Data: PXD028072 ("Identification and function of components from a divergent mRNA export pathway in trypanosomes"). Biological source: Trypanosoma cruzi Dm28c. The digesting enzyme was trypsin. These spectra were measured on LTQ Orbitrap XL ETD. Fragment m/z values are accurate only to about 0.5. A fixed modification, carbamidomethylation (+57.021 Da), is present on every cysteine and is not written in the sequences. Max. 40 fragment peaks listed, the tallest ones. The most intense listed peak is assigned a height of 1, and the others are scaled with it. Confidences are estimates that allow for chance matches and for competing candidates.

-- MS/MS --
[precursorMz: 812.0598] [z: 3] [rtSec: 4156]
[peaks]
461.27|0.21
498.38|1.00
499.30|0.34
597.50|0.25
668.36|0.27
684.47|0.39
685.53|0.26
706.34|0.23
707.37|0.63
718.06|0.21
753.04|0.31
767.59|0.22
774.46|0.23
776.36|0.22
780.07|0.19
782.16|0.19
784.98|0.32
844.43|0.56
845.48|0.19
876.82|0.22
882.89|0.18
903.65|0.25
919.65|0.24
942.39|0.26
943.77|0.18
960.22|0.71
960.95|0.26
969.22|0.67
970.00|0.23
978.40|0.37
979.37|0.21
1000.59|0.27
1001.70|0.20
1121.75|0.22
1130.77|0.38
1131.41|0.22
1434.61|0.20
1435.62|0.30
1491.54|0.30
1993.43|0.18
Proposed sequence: (+27.99)-LCESSDEEPLFVGVCSVPLIR [doubtful, 15%] or LCES(+27.99)SDEEPLFVGVCSVPLIR [doubtful, 10%] or LCESS(+27.99)DEEPLFVGVCSVPLIR [doubtful, 10%] or other [leaning, 65%]
Same sequence; the site is what is uncertain.
Observed mass: 2433.158 Da
Explained peaks (first sequence): 498.38 y4, 597.50 y5, 684.47 y6, 844.43 y7, 943.77 y8, 1000.59 y9, 978.40 b8, 668.36 b11++, 1434.61 b12, 718.06 b12++, 1491.54 b13, 919.65 b16++, 969.22 b17++, 1130.77 b20++, 960.22 b17-H2O++, 1121.75 b20-H2O++, 499.30 y4 13C, 845.48 y7 13C, 979.37 b8 13C, 1001.70 y9 13C